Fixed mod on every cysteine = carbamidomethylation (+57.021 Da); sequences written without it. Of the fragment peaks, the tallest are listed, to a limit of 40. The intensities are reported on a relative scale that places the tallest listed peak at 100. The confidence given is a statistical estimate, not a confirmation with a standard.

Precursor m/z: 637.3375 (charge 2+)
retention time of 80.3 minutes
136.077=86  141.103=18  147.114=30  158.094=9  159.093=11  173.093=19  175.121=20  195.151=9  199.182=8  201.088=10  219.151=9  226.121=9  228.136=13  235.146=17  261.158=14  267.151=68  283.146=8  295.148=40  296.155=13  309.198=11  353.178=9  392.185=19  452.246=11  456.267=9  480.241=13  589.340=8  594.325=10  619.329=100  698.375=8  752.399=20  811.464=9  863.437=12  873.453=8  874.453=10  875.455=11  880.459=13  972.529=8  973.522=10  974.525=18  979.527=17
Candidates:
  FFVQYNTLNK (0.99)
Mods: none
Molecular formula: C61H88N14O16
Mass error: +8.0 ppm
Bond coverage: 6 of 9
Precursor neutral mass: 1272.660 Da
Explained peaks:
ion	m/z
Y immonium	136.077
a2	267.151
b2	295.148
y1	147.114
y6	752.399
y8	979.527
y2	261.158
y7	880.459
internal-VQ	228.136
y7-NH3	863.437
y5	589.340

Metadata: The sample originates from Bombyx mori. Sample conditions: material: whole animal; time: egg, freshly laid (white); stage: egg. Protease: trypsin. Instrument: Orbitrap Exploris 480 (fragmentation by HCD).